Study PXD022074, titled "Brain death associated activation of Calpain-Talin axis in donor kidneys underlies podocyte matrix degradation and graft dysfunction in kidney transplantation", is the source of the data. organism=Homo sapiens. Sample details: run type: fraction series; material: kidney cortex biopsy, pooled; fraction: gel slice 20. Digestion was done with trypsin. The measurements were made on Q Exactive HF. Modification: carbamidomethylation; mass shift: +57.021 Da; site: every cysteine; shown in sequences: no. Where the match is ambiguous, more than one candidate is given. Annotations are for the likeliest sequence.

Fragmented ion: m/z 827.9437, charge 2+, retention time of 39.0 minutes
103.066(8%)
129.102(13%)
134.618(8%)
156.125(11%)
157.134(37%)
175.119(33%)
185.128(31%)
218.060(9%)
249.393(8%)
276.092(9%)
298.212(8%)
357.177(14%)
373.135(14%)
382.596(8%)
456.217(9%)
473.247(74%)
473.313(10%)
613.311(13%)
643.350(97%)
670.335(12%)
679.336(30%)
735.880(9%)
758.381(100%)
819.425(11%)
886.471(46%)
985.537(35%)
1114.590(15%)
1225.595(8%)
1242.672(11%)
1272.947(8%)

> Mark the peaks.
a2 at 157.134; y1 at 175.119; b2 at 185.128; b3 at 298.212; int. IDQ at 357.177; int. DQE at 373.135; y4-NH3 at 456.217; y4 at 473.247; y11-NH3++ at 613.311; y6 at 643.350; b6 at 670.335; y12++ at 679.336; y13++ at 735.880; y7 at 758.381; precursor-NH3++ at 819.425; y8 at 886.471; y9 at 985.537; y10 at 1114.590

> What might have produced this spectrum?
ALIDQEVKN[Deamidated]GIPSNR
How sure: very strong, 99%

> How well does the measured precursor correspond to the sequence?
Calculated m/z 827.9416 implies an error of +2.6 ppm.

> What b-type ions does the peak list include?
b2, b3 and b6.

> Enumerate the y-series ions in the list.
y1, y4, y6, y7, y8, y9, y10, y12 and y13.

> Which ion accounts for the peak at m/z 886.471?
The ion y8 gives the peak at m/z 886.471; it corresponds to the last 8 residues (KNGIPSNR), charge 1+.